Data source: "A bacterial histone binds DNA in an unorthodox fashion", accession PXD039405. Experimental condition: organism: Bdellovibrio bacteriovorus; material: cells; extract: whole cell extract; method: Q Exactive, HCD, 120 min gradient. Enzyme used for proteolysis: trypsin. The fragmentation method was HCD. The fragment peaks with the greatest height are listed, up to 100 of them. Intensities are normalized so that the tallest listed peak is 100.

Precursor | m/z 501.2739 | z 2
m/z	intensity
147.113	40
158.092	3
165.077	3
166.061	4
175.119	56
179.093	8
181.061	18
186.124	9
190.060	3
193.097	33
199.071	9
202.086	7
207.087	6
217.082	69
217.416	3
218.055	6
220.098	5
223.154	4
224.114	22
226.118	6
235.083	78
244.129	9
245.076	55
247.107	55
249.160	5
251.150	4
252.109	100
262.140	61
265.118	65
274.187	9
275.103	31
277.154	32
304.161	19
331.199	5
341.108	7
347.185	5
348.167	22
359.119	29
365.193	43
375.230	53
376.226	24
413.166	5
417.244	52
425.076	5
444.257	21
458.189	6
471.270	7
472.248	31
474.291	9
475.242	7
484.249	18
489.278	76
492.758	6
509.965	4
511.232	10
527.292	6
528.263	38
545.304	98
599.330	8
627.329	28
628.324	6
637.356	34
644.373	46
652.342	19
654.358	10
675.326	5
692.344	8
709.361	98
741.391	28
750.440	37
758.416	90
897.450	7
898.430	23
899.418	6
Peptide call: NHLYVIDK (confidence 99%)
PTMs: none; Calculated monoisotopic mass: 1000.5342 Da; Error: -0.9 ppm; Explained intensity: 30%; Backbone bonds with an ion: 7 of 7; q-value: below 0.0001; From protein: Protein translocase subunit SecA (secA, Q6MR29); Position in protein: 758-765; Precursor neutral mass: 1000.533 Da; Order not fixed by the main ion series: none
Fragment matches:
- y1, 147.113
- a2, 224.114
- b2-NH3, 235.083
- y2-H2O, 244.129
- b2, 252.109
- y2, 262.140
- b3-H2O, 347.185
- b3-NH3, 348.167
- b3, 365.193
- int LYV, 376.226
- y7++, 444.257
- y4, 474.291
- parent-NH3++, 492.758
- b4-NH3, 511.232
- a5, 599.330
- b5, 627.329
- y5, 637.356
- y6, 750.440
Probable co-eluting peptide: DENVQLER/2 at m/z 501.75, with y1 175.119, b2 245.076, y2 304.161, b3 359.119, y3 417.244, b4 458.189, y4 545.304, y5 644.373, y6 758.416